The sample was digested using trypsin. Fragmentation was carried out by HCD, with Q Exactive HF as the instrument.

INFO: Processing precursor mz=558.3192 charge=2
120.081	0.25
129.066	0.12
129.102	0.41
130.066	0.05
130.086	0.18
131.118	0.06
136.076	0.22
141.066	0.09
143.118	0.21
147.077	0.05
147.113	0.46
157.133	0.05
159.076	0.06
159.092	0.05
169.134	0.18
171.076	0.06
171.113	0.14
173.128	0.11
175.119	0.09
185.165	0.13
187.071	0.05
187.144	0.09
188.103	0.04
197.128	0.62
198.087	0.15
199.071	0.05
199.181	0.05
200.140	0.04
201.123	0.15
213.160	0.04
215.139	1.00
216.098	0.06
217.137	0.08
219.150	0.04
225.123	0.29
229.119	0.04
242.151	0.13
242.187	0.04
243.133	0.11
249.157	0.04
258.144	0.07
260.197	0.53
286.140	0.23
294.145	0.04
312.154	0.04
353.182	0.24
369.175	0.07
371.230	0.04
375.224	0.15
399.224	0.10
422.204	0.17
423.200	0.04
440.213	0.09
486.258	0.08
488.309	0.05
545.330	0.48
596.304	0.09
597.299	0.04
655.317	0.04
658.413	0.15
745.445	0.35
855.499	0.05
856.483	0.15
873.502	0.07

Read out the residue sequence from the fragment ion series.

With m/z 558.3192 and charge 2+, the precursor has a neutral mass of 1114.624 Da.

y-ion series, C-terminus onward, starting at 19.018 (water plus a proton):
y1 147.113: +128.095 = K
y2 260.197: +113.084 = L/I
y3 375.224: +115.027 = D
y4 488.309: +113.085 = L/I
y5 545.330: +57.021 = G
y6 658.413: +113.083 = L/I
y7 745.445: +87.032 = S
y8 873.502: +128.057 = Q
End of the y ladder to MH+: 242.13 = tentatively E + L/I, or K + N, order unknown

These singly charged ions give only part of the sequence: [242.13 Da]QSLGLDLK. Mass does not tell L from I, so L stands for either.

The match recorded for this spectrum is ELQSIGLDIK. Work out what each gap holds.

EL accounts for the 242.13 gap (calc. 242.127).
Peptide mass: 1114.623 Da (calculated).

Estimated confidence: 99%
Peak annotations: {"129.102": "y1-H2O", "130.086": "y1-NH3", "143.118": "int IG-CO", "147.113": "y1", "171.113": "int IG", "173.128": "int SI-CO", "188.103": "int QS-CO", "198.087": "int QS-H2O", "201.123": "int SI", "215.139": "a2", "216.098": "int QS", "225.123": "b2-H2O", "229.119": "int LD", "242.151": "int LQ", "242.187": "y2-H2O", "243.133": "b2", "258.144": "int SIG", "260.197": "y2", "286.140": "int GLD", "353.182": "b3-H2O", "371.230": "int SIGL", "375.224": "y3", "399.224": "int IGLD", "440.213": "b4-H2O", "488.309": "y4", "545.330": "y5", "658.413": "y6", "745.445": "y7", "855.499": "y8-H2O", "856.483": "y8-NH3", "873.502": "y8"}